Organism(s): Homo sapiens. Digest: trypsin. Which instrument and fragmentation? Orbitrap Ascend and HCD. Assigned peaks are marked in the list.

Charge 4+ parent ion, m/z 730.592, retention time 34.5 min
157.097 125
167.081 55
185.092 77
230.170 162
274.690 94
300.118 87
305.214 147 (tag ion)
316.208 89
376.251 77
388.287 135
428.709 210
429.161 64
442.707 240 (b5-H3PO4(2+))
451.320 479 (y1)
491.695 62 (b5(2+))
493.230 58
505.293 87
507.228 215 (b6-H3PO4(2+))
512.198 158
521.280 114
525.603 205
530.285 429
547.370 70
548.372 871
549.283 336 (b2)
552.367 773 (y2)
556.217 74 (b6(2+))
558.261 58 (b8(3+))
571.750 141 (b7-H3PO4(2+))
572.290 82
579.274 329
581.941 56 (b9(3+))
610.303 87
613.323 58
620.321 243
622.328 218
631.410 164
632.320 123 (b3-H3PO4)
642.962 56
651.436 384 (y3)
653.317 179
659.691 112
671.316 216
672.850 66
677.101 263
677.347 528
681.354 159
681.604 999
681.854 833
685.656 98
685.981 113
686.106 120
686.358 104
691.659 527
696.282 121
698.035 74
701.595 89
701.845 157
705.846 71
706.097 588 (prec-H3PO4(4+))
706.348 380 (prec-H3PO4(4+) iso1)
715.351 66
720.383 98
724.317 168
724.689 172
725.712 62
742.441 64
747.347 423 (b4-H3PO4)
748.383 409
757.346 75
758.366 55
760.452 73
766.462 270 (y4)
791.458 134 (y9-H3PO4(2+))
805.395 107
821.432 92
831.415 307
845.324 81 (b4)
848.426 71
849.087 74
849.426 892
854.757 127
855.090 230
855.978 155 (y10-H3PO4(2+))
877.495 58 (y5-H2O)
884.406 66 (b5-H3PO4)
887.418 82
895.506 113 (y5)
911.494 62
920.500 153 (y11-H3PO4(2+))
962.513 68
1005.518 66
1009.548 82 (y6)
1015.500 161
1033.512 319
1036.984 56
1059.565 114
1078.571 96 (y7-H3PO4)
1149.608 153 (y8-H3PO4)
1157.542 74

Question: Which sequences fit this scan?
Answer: (tmtpro)-EDT(ph)DHEEK(tmtpro)AS(ph)NEDVTK(tmtpro)
Chance of being right: 99%

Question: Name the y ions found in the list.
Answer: y1, y2, y3, y4, y5 and y6.

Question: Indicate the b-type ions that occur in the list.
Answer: b2, b4, b5, b6, b8 and b9.

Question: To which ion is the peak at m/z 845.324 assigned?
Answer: m/z 845.324 represents b4, namely the first 4 residues (EDTD), charge 1+.

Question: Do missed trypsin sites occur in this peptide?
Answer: The peptide has 1, after K8.